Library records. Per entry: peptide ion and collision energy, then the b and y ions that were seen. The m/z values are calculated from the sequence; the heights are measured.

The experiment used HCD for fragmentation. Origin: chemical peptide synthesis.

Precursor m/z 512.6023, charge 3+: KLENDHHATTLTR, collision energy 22
175.119 / 2 (y1) | 242.186 / 3 (b2) | 276.167 / 1 (y2) | 369.182 / 2 (b6++) |
371.229 / 1 (b3) | 400.225 / 38 (y7++) | 437.712 / 30 (b7++) | 468.754 / 100 (y8++) |
473.230 / 31 (b8++) | 490.298 / 5 (y4) | 523.754 / 8 (b9++) | 526.268 / 2 (y9++) |
583.289 / 12 (y10++) | 591.346 / 25 (y5) | 600.299 / 48 (b5) | 647.810 / 24 (y11++) |
662.383 / 28 (y6) | 681.344 / 2 (b12++) | 704.352 / 56 (y12++) | 737.358 / 19 (b6) |
799.442 / 4 (y7)

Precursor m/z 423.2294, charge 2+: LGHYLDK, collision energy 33
147.113 / 100 (y1) | 171.113 / 21 (b2) | 262.140 / 50 (y2) | 308.172 / 63 (b3) |
338.177 / 98 (y5++) | 366.687 / 58 (y6++) | 375.224 / 17 (y3) | 471.235 / 28 (b4) |
538.287 / 72 (y4) | 584.319 / 13 (b5) | 675.346 / 15 (y5) | 699.346 / 11 (b6) |
732.367 / 63 (y6)

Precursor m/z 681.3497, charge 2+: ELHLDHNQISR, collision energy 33
175.119 / 18 (y1) | 243.134 / 4 (b2) | 262.151 / 7 (y2) | 375.235 / 5 (y3) |
380.193 / 46 (b3) | 491.757 / 7 (y8++) | 493.277 / 6 (b4) | 503.294 / 10 (y4) |
560.286 / 100 (y9++) | 608.304 / 9 (b5) | 616.828 / 10 (y10++) | 617.337 / 24 (y5) |
745.363 / 3 (b6) | 754.395 / 51 (y6) | 869.422 / 60 (y7) | 982.506 / 47 (y8) |
1119.565 / 13 (y9) | 1187.580 / 4 (b10)

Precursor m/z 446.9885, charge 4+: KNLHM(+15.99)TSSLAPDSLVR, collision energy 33
175.119 / 95 (y1) | 247.148 / 10 (b4++) | 274.187 / 29 (y2) | 320.665 / 5 (b5++) |
343.695 / 100 (y6++) | 356.229 / 2 (b3) | 367.190 / 2 (b10+++) | 371.189 / 7 (b6++) |
379.214 / 2 (y7++) | 387.271 / 17 (y3) | 414.705 / 13 (b7++) | 458.221 / 42 (b8++) |
474.303 / 88 (y4) | 493.288 / 9 (b4) | 514.763 / 21 (b9++) | 550.282 / 12 (b10++) |
589.330 / 93 (y5) | 640.324 / 4 (b5) | 686.383 / 61 (y6) | 741.371 / 3 (b6) |
915.435 / 8 (b8) | 1028.519 / 2 (b9)

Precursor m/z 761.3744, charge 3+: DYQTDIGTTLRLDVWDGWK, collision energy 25
147.113 / 6 (y1) | 279.098 / 9 (b2) | 390.214 / 8 (y3) | 407.156 / 9 (b3) |
508.204 / 6 (b4) | 694.870 / 11 (y11++) | 773.904 / 54 (y13++) | 830.446 / 20 (y14++) |
887.960 / 33 (y15++) | 938.484 / 100 (y16++) | 1002.513 / 43 (y17++)

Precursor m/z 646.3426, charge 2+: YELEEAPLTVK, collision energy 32
147.113 / 6 (y1) | 246.181 / 5 (y2) | 279.186 / 2 (y5++) | 293.113 / 100 (b2) |
314.705 / 1 (y6++) | 347.229 / 16 (y3) | 406.197 / 8 (b3) | 443.748 / 1 (y8++) |
460.313 / 2 (y4) | 500.290 / 1 (y9++) | 535.240 / 2 (b4) | 557.366 / 50 (y5) |
628.403 / 25 (y6) | 664.282 / 1 (b5) | 735.320 / 1 (b6) | 757.445 / 30 (y7) |
886.488 / 29 (y8) | 999.572 / 38 (y9) | 1128.615 / 5 (y10)

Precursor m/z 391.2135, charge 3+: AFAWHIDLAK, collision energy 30
147.113 / 100 (y1) | 218.150 / 22 (y2) | 219.113 / 19 (b2) | 331.234 / 21 (y3) |
348.706 / 73 (y6++) | 441.745 / 22 (y7++) | 446.261 / 30 (y4) | 477.264 / 26 (y8++) |
550.798 / 7 (y9++) | 559.345 / 51 (y5) | 696.404 / 64 (y6)

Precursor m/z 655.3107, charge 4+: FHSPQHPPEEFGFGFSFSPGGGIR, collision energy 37
175.119 / 13 (y1) | 278.664 / 41 (y6++) | 285.135 / 58 (b2) | 288.203 / 1 (y2) |
322.180 / 7 (y7++) | 345.224 / 1 (y3) | 367.672 / 1 (b6++) | 372.167 / 21 (b3) |
402.246 / 7 (y4) | 416.198 / 1 (b7++) | 459.267 / 39 (y5) | 464.211 / 1 (b12+++) |
529.246 / 2 (b9++) | 556.320 / 100 (y6) | 593.767 / 7 (b10++) | 597.278 / 4 (b5) |
643.352 / 44 (y7) | 659.297 / 1 (b17+++) | 667.302 / 3 (b11++) | 695.812 / 18 (b12++) |
717.341 / 2 (y20+++) | 734.337 / 13 (b6) | 769.347 / 4 (b13++) | 790.421 / 18 (y8) |
797.857 / 14 (b14++) | 815.375 / 2 (b23+++) | 831.390 / 1 (b7) | 871.392 / 2 (b15++) |
877.453 / 16 (y9) | 914.908 / 1 (b16++) | 1024.521 / 1 (y10) | 1057.485 / 1 (b9) |
1081.542 / 1 (y11) | 1167.551 / 1 (y22++) | 1186.528 / 2 (b10) | 1333.596 / 1 (b11) |
1390.617 / 2 (b12) | 1594.707 / 1 (b14)